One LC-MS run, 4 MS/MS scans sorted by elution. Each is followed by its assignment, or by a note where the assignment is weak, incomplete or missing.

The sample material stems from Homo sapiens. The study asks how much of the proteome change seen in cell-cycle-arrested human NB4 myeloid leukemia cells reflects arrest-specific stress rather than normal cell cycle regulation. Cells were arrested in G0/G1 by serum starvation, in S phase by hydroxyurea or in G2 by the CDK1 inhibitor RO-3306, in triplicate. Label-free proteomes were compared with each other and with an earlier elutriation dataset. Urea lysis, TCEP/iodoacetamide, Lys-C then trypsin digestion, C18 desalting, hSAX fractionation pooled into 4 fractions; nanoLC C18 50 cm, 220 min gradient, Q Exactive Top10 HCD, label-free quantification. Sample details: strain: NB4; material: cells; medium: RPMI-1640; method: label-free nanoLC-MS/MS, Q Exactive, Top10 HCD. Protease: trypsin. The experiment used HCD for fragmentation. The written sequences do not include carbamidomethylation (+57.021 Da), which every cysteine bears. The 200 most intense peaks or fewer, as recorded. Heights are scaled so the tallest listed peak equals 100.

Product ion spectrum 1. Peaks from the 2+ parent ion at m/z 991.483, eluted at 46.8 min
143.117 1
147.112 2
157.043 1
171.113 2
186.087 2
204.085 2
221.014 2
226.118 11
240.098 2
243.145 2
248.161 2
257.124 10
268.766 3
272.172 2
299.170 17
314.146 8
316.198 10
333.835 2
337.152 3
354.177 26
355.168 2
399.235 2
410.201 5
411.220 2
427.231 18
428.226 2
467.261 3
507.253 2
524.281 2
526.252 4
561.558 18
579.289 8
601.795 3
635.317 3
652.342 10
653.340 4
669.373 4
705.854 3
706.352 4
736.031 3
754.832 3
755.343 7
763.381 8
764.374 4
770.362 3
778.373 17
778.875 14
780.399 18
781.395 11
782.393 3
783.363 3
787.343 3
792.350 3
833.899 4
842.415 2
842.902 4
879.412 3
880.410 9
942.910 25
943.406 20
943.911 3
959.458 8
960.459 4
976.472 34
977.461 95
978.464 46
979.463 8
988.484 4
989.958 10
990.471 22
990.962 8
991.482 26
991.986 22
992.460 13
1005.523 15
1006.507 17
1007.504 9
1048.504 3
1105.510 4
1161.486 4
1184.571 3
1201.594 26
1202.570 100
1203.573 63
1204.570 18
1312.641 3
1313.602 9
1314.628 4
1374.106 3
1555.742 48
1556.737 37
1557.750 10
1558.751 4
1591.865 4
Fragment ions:
y_1	147.112
y_2	248.161
y_3	411.220
y_4	526.252
y_6	783.363
y_7	880.410
y_8	977.461
y_9	1048.504
y_10	1105.510
y_11	1202.570
y_11^2	601.795
y_14	1555.742
y_14^2	778.373
y_15^2	842.415
b_2	171.113
b_3	299.170
b_4	427.231
b_5	524.281
b_6	652.342
b_7	780.399
b_10	1005.523
y_8-18	959.458
y_11-18	1184.571
y_12-18	1312.641
y_12-17	1313.602
y_15-17^2	833.899
b_4-17	410.201
b_5-17	507.253
b_6-17	635.317
b_7-17	763.381
b_10-17	988.484
a_2	143.117
a_4	399.235
prec^2	991.482
int. GQ	186.087
int. QP	226.118
int. QQ	257.124
int. GQQ	314.146
int. QQP	354.177
int. PQQPGA	579.289
b_6 iso1	653.340
y_14^2 iso1	778.875
y_8-18 iso1	960.459
y_8 iso1	978.464
y_8 iso2	979.463
prec^2 iso1	991.986
y_11 iso1	1203.573
y_11 iso2	1204.570
y_14 iso1	1556.737
y_14 iso2	1557.750
y_14 iso3	1558.751
Best match: IGQQPQQPGAPPQQ(+0.98)DYTK (prob. 50%); IGQQPQQPGAPPQ(+0.98)QDYTK (prob. 45%)
Protein match: Far upstream element-binding protein 2 (KHSRP, Q92945)

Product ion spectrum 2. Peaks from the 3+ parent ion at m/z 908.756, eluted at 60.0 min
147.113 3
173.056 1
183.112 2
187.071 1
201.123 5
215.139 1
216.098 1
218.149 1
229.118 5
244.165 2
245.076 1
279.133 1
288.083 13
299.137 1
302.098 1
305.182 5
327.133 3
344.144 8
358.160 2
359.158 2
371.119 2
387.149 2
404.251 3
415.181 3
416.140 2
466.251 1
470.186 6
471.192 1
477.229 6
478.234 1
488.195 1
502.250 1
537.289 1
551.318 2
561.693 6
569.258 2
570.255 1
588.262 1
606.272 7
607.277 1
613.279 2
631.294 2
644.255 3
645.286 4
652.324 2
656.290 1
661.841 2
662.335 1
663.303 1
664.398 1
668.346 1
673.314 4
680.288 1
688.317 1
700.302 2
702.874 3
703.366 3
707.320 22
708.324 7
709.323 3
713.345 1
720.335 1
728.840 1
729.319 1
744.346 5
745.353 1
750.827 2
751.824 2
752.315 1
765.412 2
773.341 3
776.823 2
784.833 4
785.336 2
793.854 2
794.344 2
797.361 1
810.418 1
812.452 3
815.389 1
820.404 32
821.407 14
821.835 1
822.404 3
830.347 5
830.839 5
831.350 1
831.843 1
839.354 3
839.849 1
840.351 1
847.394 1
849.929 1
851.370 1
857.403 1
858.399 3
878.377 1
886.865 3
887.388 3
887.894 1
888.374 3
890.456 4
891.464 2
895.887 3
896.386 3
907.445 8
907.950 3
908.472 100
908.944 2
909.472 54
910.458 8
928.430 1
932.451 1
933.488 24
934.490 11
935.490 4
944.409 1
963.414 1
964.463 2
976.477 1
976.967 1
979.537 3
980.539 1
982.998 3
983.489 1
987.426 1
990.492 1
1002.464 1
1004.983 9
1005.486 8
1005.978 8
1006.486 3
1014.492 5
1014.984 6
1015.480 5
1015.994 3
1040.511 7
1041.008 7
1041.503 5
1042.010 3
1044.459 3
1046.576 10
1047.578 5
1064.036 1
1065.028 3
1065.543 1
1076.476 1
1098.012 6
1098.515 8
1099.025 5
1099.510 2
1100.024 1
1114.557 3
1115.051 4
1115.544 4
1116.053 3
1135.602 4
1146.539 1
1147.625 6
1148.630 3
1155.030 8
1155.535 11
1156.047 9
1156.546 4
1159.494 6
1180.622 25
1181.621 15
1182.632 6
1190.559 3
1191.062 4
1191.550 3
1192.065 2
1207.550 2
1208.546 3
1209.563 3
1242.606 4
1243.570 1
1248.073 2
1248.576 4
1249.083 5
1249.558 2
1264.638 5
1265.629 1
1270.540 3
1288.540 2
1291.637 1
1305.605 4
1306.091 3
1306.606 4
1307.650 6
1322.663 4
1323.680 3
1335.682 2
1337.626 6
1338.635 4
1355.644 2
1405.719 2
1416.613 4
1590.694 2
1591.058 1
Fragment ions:
y_1	147.113
y_2	218.149
y_3	305.182
y_5	477.229
y_6	606.272
y_7	707.320
y_8	820.404
y_9	933.488
y_10	1046.576
y_11	1147.625
y_12	1307.650
y_18^2	976.477
y_19^2	1004.983
y_20^2	1040.511
y_21^2	1098.012
y_22^2	1155.030
y_23^2	1190.559
y_24^2	1248.073
b_2	229.118
b_3	344.144
b_4	415.181
b_6	644.255
b_14	1416.613
b_16^2	839.354
b_17^2	895.887
y_6-18	588.262
y_22-17^2	1146.539
b_13-17	1270.540
b_16-18^2	830.347
b_17-18^2	886.865
a_2	201.123
int. GD	173.056
int. DA	187.071
int. TL	215.139
int. DDA	302.098
int. DDAN	416.140
y_5 iso1	478.234
y_6 iso1	607.277
y_7 iso1	708.324
y_7 iso2	709.323
y_8 iso1	821.407
y_8 iso2	822.404
b_16^2 iso1	839.849
b_16^2 iso2	840.351
b_17^2 iso1	896.386
y_9 iso1	934.490
y_9 iso2	935.490
y_19^2 iso1	1005.486
y_20^2 iso1	1041.008
y_20^2 iso2	1041.503
y_20^2 iso3	1042.010
y_10 iso1	1047.578
y_21^2 iso1	1098.515
y_21^2 iso2	1099.025
y_11 iso1	1148.630
y_22^2 iso1	1155.535
y_22^2 iso2	1156.047
y_22^2 iso3	1156.546
y_23^2 iso1	1191.062
y_24^2 iso1	1248.576
y_24^2 iso2	1249.083
Best match: LDDANDAGGRNSTECTLILTEGDSAK picked at isotope +1 (prob. 90%)
Explained intensity: 39% | Protein match: DNA topoisomerase 2-alpha (TOP2A, P11388) | Residues the ladder does not order: L1-D2, G9-E14, G22-D23

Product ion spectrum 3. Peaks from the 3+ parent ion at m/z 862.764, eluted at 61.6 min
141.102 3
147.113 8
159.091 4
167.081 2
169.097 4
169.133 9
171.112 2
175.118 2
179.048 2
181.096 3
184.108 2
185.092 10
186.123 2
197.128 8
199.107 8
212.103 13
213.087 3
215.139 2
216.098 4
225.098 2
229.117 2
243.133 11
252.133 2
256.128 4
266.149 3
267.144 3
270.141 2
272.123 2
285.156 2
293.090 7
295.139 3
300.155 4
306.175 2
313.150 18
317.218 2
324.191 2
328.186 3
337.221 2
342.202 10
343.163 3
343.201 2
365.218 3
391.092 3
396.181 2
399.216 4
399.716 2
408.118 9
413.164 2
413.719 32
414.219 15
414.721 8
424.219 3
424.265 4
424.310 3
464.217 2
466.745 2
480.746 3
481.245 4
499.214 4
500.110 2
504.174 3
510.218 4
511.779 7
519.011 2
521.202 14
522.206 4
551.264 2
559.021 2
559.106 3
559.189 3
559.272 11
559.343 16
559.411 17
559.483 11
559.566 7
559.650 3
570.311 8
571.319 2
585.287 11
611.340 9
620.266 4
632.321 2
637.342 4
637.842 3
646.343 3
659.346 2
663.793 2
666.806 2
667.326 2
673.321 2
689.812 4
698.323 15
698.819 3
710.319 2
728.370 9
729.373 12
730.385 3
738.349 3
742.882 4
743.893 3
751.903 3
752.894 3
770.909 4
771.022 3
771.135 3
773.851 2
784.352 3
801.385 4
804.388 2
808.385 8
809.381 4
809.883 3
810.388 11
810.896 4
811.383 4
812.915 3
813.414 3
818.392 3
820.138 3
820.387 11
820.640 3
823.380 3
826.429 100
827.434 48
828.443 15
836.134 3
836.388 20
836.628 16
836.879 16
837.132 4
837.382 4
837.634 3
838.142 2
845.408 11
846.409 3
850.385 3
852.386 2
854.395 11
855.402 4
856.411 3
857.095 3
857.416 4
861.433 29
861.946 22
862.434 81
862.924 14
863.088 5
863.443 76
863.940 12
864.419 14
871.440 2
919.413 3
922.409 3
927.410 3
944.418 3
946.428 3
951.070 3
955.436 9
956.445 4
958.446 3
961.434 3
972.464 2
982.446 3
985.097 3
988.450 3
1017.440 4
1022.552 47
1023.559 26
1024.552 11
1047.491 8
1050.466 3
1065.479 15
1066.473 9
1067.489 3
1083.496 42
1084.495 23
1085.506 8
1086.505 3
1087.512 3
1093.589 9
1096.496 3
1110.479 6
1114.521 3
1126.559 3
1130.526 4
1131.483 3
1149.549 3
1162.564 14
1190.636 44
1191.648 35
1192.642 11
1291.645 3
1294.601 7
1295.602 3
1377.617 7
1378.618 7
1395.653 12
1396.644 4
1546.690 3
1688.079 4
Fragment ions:
y_1	147.113
y_3	317.218
y_6	632.321
y_7	729.373
y_8	826.429
y_8^2	413.719
y_10	1022.552
y_10^2	511.779
y_11	1093.589
y_12	1190.636
y_13^2	646.343
y_15^2	751.903
b_2	199.107
b_3	300.155
b_6	585.287
b_9	854.395
b_10	955.436
b_11	1083.496
b_13	1294.601
y_13-18^2	637.342
b_2-18	181.096
b_11-18	1065.479
b_14-18	1377.617
b_14-17	1378.618
b_16-17	1546.690
a_2	171.112
prec^3	862.434
int. PA-28	141.102
int. PS-18	167.081
int. PA	169.097
int. PV-28	169.133
int. PN-28	184.108
int. PS	185.092
int. PV	197.128
int. PN	212.103
int. NT	216.098
int. TPG	256.128
int. PAP	266.149
int. PNT-18	295.139
int. PNT	313.150
int. STPG	343.163
int. PAPV	365.218
int. PAED	413.164
int. PGDTQ	499.214
int. PPAED	510.218
y_8^2 iso1	414.219
y_8^2 iso2	414.721
y_13-18^2 iso1	637.842
y_8 iso1	827.434
y_8 iso2	828.443
b_9 iso1	855.402
b_9 iso2	856.411
b_10 iso1	956.445
y_10 iso1	1023.559
b_11-18 iso1	1066.473
b_11 iso1	1084.495
b_11 iso2	1085.506
b_11 iso3	1086.505
y_12 iso1	1191.648
y_12 iso2	1192.642
b_13 iso1	1295.602
Best match: TPTPSTPGDTQPNTPAPVPPAEDGIK picked at isotope +1 (prob. 90%)
Explained intensity: 51% | Protein match: Chromodomain-helicase-DNA-binding protein 4 (CHD4, Q14839) | Residues the ladder does not order: T1-P2, P4-T6, P7-D9, P12-N13, P17-V18, A21-D23, G24-I25

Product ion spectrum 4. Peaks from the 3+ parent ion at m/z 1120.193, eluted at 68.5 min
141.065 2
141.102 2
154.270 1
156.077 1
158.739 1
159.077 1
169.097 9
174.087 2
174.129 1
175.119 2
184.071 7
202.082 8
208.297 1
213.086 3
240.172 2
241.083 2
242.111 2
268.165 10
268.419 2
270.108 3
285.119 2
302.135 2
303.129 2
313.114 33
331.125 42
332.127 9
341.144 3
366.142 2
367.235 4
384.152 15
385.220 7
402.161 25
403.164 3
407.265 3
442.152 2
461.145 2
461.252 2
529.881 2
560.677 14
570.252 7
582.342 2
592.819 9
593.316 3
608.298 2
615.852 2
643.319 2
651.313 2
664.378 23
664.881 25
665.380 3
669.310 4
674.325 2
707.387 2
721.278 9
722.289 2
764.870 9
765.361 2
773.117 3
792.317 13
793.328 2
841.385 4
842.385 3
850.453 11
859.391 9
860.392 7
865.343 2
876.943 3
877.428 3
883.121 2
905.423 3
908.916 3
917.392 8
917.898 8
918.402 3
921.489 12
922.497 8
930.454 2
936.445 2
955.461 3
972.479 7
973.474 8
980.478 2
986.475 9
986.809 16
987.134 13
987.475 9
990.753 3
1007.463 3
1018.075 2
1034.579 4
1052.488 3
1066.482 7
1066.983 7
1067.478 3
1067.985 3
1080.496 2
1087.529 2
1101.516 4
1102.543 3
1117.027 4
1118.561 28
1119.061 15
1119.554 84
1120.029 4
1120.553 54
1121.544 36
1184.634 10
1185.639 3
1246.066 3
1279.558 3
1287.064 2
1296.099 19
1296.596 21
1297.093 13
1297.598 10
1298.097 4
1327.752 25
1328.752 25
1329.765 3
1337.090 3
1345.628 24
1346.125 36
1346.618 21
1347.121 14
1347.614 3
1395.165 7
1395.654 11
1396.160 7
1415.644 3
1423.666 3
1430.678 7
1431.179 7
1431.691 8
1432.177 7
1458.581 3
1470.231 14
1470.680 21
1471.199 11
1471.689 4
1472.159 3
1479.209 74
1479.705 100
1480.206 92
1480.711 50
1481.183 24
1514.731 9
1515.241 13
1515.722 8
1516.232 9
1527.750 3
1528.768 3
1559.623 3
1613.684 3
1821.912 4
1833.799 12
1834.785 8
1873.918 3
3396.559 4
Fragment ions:
y_3	385.220
y_7	850.453
y_8	921.489
y_8^2	461.252
y_9	1034.579
y_11^2	615.852
y_12	1327.752
y_12^2	664.378
y_23^2	1296.099
y_24^2	1345.628
y_25^2	1395.165
y_26^2	1430.678
y_27^2	1479.209
y_28^2	1514.731
b_2	202.082
b_3	331.125
b_4	402.161
b_6	570.252
y_4-17^2	242.111
y_27-17^2	1470.680
b_2-18	184.071
b_3-18	313.114
b_4-18	384.152
b_7-18	651.313
b_10-18	980.478
a_2	174.087
a_3	303.129
int. AP-28	141.102
int. AP	169.097
int. PD	213.086
int. PAV	268.165
int. TEA	302.135
int. PAVV	367.235
int. PPVI	407.265
b_3 iso1	332.127
b_4 iso1	403.164
y_12^2 iso1	664.881
y_12^2 iso2	665.380
y_8 iso1	922.497
y_23^2 iso1	1296.596
y_23^2 iso2	1297.093
y_23^2 iso3	1297.598
y_12 iso1	1328.752
y_12 iso2	1329.765
y_24^2 iso1	1346.125
y_24^2 iso2	1346.618
y_24^2 iso3	1347.121
y_26^2 iso1	1431.179
y_26^2 iso2	1431.691
y_27^2 iso1	1479.705
y_27^2 iso2	1480.206
y_27^2 iso3	1480.711
y_28^2 iso1	1515.241
Best match: (+43.01)-GTEAPAVVTEEEDDDEETAPPVIAPRPDHTK (prob. 90%)
Explained intensity: 56% | Protein match: Serine/threonine-protein kinase PAK 2 (PAK2, Q13177) | Residues the ladder does not order: G1-T2, T9-A19, P21-V22, P25-D28, H29-K31